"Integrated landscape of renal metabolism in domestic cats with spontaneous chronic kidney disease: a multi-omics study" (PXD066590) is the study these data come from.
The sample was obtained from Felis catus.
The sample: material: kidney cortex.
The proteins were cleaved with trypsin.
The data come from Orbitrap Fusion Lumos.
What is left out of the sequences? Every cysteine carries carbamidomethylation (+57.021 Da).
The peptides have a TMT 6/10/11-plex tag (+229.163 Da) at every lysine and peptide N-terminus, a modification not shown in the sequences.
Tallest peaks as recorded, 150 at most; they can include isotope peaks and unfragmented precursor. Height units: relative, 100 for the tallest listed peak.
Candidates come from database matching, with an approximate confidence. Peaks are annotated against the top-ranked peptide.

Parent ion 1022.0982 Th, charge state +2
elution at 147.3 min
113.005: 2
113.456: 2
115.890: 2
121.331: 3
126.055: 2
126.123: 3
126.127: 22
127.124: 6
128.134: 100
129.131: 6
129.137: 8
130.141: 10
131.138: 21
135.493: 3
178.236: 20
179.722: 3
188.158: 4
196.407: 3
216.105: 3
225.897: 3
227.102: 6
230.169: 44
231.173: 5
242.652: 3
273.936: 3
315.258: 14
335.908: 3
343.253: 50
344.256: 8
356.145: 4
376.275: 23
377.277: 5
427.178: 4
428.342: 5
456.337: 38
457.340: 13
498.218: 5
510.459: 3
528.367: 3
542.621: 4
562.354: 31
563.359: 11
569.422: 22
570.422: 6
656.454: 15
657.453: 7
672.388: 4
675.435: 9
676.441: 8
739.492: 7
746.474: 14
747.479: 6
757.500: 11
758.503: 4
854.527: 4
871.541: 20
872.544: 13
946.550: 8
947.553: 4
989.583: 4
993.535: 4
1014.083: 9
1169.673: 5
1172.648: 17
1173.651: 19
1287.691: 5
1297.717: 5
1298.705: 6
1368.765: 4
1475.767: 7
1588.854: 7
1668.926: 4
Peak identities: 376.28 y1; 562.35 y2; 675.44 y3; 746.47 y4; 946.55 y6; 1172.65 y8; 343.25 b1; 456.34 b2; 569.42 b3; 656.45 b4; 757.50 b5; 871.54 b6; 1297.72 b10; 1368.77 b11; 739.49 b5-H2O; 315.26 a1; 428.34 a2; 227.10 int PE; 427.18 int PEAE; 498.22 int PEAEA; 230.17 cleaved tag; 126.12 tag reporter; 126.13 tag reporter; 127.12 tag reporter; 128.13 tag reporter; 129.13 tag reporter; 129.14 tag reporter; 130.14 tag reporter; 131.14 tag reporter; 231.17 cleaved tag iso1; 344.26 b1 iso1; 377.28 y1 iso1; 457.34 b2 iso1; 563.36 y2 iso1; 570.42 b3 iso1; 657.45 b4 iso1; 747.48 y4 iso1; 758.50 b5 iso1; 872.54 b6 iso1; 947.55 y6 iso1; 1173.65 y8 iso1
Suggested sequence: LILSTNPEAEALWK
Probability: 99%
Next best: -
Mods: only the fixed ones | Formula: C89[13C]8H157N19[15N]2O26 | Monoisotopic mass: 2042.1818 Da | Error: +0.0 ppm | Bonds covered: 11 of 13 | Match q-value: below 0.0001 | Protein match: Galectin-3-binding protein (LGALS3BP, A0ABI7Y9R3) | Protein positions: 176-189 | Protein's organism: Felis catus | Stretches of unproven order: P7-E8, A9-E10